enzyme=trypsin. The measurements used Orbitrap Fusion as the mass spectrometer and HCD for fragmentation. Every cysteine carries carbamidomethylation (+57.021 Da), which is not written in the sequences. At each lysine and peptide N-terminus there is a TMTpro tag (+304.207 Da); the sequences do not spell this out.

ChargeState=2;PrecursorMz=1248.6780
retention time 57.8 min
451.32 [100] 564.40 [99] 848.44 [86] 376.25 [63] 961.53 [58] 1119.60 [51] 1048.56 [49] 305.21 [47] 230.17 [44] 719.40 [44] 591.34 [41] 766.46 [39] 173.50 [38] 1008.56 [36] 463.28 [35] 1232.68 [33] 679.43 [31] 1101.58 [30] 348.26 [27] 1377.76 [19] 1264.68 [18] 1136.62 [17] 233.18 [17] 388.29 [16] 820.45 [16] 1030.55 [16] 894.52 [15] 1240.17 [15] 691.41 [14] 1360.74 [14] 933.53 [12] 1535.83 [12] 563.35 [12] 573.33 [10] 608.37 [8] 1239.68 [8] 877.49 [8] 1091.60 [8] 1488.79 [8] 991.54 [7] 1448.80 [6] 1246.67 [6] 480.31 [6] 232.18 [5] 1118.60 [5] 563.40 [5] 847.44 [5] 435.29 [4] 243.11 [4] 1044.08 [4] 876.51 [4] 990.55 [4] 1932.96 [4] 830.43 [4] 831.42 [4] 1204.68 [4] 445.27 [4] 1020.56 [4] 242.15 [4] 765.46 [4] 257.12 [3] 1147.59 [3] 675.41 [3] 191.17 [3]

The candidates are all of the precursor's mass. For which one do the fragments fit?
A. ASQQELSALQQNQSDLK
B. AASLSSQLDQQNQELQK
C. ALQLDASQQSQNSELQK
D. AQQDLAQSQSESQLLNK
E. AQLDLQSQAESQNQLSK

ASQQELSALQQNQSDLK, listed as A.

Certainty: 0.99
Matched peaks: 451.32 [y1], 564.40 [y2], 848.44 [b5], 376.25 [b1], 961.53 [b6], 1119.60 [b8], 1048.56 [b7], 305.21 [whole tag], 719.40 [b4], 591.34 [b3], 766.46 [y4], 1008.56 [y6], 463.28 [b2], 1232.68 [b9], 679.43 [y3], 1101.58 [b8-H2O], 348.26 [a1], 1377.76 [y9], 1264.68 [y8], 1136.62 [y7], 820.45 [a5], 1030.55 [b7-H2O], 894.52 [y5], 1240.17 [parent-NH3++], 691.41 [a4], 1360.74 [b10], 933.53 [a6], 1535.83 [y11], 563.35 [a3], 573.33 [b3-H2O], 1239.68 [parent-H2O++], 877.49 [y5-NH3], 1091.60 [a8], 1488.79 [b11], 991.54 [y6-NH3], 1448.80 [y10], 1246.67 [y8-H2O], 1118.60 [y7-H2O], 435.29 [a2], 243.11 [internal QN], 876.51 [y5-H2O], 990.55 [y6-H2O], 1932.96 [b15], 830.43 [b5-H2O], 831.42 [b5-NH3], 1204.68 [a9], 445.27 [b2-H2O], 1020.56 [a7], 242.15 [internal LQ], 257.12 [internal QQ]